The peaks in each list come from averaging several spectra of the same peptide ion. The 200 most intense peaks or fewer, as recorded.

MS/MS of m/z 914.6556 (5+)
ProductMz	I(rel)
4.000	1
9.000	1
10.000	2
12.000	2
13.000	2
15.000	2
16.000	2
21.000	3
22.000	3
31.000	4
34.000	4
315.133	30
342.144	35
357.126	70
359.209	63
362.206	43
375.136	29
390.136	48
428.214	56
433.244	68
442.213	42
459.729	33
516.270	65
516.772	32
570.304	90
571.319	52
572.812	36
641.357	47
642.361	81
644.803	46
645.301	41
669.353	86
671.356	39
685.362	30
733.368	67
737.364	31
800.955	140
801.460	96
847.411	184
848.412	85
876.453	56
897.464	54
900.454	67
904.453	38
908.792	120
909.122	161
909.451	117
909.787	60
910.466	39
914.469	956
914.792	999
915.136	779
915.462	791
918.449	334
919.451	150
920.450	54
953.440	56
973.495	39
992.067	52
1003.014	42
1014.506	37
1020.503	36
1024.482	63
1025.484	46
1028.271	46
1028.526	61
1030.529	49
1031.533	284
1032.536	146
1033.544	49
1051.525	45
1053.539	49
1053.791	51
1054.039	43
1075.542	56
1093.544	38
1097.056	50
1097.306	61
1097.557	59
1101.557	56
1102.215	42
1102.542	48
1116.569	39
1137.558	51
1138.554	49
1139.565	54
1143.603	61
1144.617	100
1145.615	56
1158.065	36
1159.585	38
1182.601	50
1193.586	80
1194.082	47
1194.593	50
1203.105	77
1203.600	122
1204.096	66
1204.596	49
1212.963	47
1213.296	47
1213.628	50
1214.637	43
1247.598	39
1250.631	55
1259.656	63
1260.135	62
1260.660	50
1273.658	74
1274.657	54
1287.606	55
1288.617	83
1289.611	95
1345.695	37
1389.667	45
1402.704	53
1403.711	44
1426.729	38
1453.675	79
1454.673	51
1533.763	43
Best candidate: ANSSTTTAAEPLKMSYVEGLLSSNQKDVLMEEIIANYHANTK [highly likely]
Modified residues: none
Molecular formula: C196H318N52O69S2
Calculated mass: 4568.2415 Da
Backbone bonds with an ion: 13 of 41
Fragment ions: 342.144 = b4-H2O, 362.206 = y3, 390.136 = MEE internal, 433.244 = y4, 459.729 = y8++, 516.270 = y9++, 516.772 = y9++ iso1, 570.304 = y5, 572.812 = y10++, 733.368 = y6, 847.411 = y7, 848.412 = y7 iso1, 900.454 = y41^5, 918.449 = y8, 919.451 = y8 iso1, 920.450 = y8 iso2, 1014.506 = y9-NH3, 1031.533 = y9, 1032.536 = y9 iso1, 1033.544 = y9 iso2, 1144.617 = y10, 1145.615 = y10 iso1, 1159.585 = y20++, 1203.105 = y21++, 1203.600 = y21++ iso1, 1204.096 = y21++ iso2, 1204.596 = y21++ iso3, 1250.631 = y22-H2O++, 1273.658 = y11, 1274.657 = y11 iso1, 1402.704 = y12, 1403.711 = y12 iso1

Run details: Organism(s): Escherichia coli. The fragments were produced by HCD.